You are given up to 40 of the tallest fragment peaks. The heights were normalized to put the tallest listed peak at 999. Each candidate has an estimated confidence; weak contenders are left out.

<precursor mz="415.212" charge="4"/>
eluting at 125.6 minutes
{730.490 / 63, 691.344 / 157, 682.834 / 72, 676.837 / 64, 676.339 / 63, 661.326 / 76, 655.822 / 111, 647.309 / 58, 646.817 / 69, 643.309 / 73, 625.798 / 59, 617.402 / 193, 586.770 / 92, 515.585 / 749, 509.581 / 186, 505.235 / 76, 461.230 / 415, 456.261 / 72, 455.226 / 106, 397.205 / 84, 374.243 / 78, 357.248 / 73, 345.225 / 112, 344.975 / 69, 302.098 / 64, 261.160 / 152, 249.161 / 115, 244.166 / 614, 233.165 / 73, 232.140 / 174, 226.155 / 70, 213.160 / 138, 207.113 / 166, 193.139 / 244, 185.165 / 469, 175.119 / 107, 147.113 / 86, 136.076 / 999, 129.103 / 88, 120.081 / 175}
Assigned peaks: 175.119 is y1+ +R | 232.140 is y2+ +G | 345.225 is y3+ +I | 655.822 is y12++ | 691.344 is y13++ +A | 646.817 is y12-H2O++ | 647.309 is y12-NH3++ | 682.834 is y13-NH3++ | 249.161 is a2+ | 136.076 is Y immonium
Proposed sequence: LYANSILLSGNEIGR plus a calcium ion in place of two protons (+37.947 Da), site not determined
Estimated probability: 40%
Observed mass: 1656.819 Da

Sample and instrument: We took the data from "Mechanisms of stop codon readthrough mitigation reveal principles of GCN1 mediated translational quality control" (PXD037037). The study covers Caenorhabditis elegans and Homo sapiens. The proteins had been digested by trypsin. Instrument and fragmentation method: Q Exactive HF, HCD.